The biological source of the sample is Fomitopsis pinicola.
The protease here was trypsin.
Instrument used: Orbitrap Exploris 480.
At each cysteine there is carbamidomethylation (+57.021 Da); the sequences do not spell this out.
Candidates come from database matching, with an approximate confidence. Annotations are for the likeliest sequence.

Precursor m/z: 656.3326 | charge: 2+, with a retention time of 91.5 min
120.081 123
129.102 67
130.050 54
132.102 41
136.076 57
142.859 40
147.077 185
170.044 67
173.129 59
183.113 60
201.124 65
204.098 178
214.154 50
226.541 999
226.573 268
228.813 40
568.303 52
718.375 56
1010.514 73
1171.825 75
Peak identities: 147.077 is y1 +Q, 204.098 is y2 +G, 718.375 is b6, 130.050 is y1-NH3, 214.154 is a2, 120.081 is imm(F), 136.076 is imm(Y)
Possible sequences: {"QIEAYLATAFGQ": "90%"}
Elemental formula: C60H90N14O19 | Theoretical neutral mass: 1310.6507 Da | Mass error: -0.0 ppm | Matched intensity: 27% | Residues the ladder does not order: Q1-L6, A7-F10